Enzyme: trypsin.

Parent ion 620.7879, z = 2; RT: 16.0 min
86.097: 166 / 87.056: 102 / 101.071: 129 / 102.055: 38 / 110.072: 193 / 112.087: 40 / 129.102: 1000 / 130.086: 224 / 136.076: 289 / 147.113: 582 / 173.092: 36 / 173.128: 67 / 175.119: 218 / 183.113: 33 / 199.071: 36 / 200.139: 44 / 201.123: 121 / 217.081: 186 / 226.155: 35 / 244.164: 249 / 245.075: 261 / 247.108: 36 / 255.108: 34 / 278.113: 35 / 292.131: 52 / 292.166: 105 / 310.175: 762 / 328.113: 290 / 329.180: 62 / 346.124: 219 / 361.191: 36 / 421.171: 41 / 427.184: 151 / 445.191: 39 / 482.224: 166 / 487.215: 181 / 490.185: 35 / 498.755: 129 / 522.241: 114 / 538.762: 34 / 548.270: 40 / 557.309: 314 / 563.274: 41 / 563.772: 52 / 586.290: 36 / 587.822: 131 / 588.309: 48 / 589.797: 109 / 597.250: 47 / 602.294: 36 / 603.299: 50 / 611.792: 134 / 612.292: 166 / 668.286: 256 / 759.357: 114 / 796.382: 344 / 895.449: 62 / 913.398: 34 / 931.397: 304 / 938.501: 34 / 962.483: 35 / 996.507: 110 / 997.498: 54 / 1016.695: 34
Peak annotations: 147.113 -> y1 +K, 310.175 -> y2 +Y, 482.224 -> y4 +GD, 597.250 -> y5 +D, 668.286 -> y6 +A, 796.382 -> y7 +K, 895.449 -> y8 +V, 996.507 -> y9 +T, 498.755 -> y9++, 563.274 -> y10++ +E, 245.075 -> b2 +DE, 346.124 -> b3 +T, 445.191 -> b4 +V, 759.357 -> b7 +KAD, 931.397 -> b9 +GD, 129.102 -> y1-H2O, 130.086 -> y1-NH3, 292.166 -> y2-H2O, 328.113 -> b3-H2O, 427.184 -> b4-H2O, 913.398 -> b9-H2O, 217.081 -> a2, 173.128 -> int. TV-CO, 183.113 -> int. TV-H2O, 200.139 -> int. KA, 201.123 -> int. TV, 102.055 -> Imm-E, 136.076 -> Imm-Y, 563.772 -> y10++ M+1
Likeliest peptide: DETVKADGDYK 99%
Modified residues: none
Formula: C52H81N13O22
Matched intensity: 66%
Backbone bonds with an ion: 9 of 10
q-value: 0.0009
Precursor neutral mass: 1239.561 Da
Termini: one end was not made by the enzyme